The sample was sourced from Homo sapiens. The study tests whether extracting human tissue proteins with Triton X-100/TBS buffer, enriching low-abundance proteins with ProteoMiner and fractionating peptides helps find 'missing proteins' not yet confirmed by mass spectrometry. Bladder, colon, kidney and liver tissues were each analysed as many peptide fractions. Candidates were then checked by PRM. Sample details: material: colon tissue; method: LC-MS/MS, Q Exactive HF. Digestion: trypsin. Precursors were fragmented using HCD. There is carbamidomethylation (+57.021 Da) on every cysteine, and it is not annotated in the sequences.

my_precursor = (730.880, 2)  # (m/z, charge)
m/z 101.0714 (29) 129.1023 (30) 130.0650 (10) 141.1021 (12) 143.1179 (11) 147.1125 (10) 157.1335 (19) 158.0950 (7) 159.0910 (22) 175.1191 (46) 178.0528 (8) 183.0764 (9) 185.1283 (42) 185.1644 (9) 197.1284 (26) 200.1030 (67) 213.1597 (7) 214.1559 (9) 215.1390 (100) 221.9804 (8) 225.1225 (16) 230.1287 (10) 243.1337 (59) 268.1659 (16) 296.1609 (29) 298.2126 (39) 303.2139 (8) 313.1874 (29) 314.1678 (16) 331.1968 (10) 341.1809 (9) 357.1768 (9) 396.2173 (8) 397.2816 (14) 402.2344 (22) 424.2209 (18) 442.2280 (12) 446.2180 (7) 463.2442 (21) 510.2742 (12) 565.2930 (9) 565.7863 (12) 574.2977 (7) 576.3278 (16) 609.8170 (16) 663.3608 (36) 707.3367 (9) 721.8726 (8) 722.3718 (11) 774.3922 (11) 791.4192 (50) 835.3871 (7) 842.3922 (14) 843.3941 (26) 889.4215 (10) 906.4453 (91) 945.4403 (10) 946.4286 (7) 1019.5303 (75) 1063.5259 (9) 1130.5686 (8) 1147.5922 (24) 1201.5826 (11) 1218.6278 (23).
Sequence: ELAQLDQSICKR - 99%
Chemical formula: C60H105N19O21S | Monoisotopic mass: 1459.7453 Da | From protein: Divergent protein kinase domain 2A (DIPK2A, Q8NDZ4) | Protein positions: 117-128 | Organism: Homo sapiens | Precursor neutral mass: 1459.745 Da | Residues whose order the peaks leave open: E1-L2
Identified fragments:
m/z 101.0714 (29)(immonium Q) 129.1023 (30)(unassigned) 130.0650 (10)(unassigned) 141.1021 (12)(unassigned) 143.1179 (11)(unassigned) 147.1125 (10)(unassigned) 157.1335 (19)(internal LA-CO) 158.0950 (7)(y1-NH3) 159.0910 (22)(unassigned) 175.1191 (46)(y1) 178.0528 (8)(unassigned) 183.0764 (9)(unassigned) 185.1283 (42)(internal LA) 185.1644 (9)(unassigned) 197.1284 (26)(unassigned) 200.1030 (67)(internal AQ) 213.1597 (7)(unassigned) 214.1559 (9)(unassigned) 215.1390 (100)(a2) 221.9804 (8)(unassigned) 225.1225 (16)(b2-H2O) 230.1287 (10)(unassigned) 243.1337 (59)(b2) 268.1659 (16)(unassigned) 296.1609 (29)(b3-H2O) 298.2126 (39)(unassigned) 303.2139 (8)(y2) 313.1874 (29)(internal LAQ) 314.1678 (16)(b3) 331.1968 (10)(unassigned) 341.1809 (9)(unassigned) 357.1768 (9)(internal QLD) 396.2173 (8)(y6^2+) 397.2816 (14)(unassigned) 402.2344 (22)(unassigned) 424.2209 (18)(b4-H2O) 442.2280 (12)(b4) 446.2180 (7)(y3-NH3) 463.2442 (21)(y3) 510.2742 (12)(y8^2+) 565.2930 (9)(y9-H2O^2+) 565.7863 (12)(y9-NH3^2+) 574.2977 (7)(y9^2+) 576.3278 (16)(y4) 609.8170 (16)(y10^2+) 663.3608 (36)(y5) 707.3367 (9)(unassigned) 721.8726 (8)(prec-H2O^2+) 722.3718 (11)(prec-NH3^2+) 774.3922 (11)(y6-NH3) 791.4192 (50)(y6) 835.3871 (7)(unassigned) 842.3922 (14)(unassigned) 843.3941 (26)(unassigned) 889.4215 (10)(y7-NH3) 906.4453 (91)(y7) 945.4403 (10)(unassigned) 946.4286 (7)(unassigned) 1019.5303 (75)(y8) 1063.5259 (9)(unassigned) 1130.5686 (8)(y9-NH3) 1147.5922 (24)(y9) 1201.5826 (11)(unassigned) 1218.6278 (23)(y10).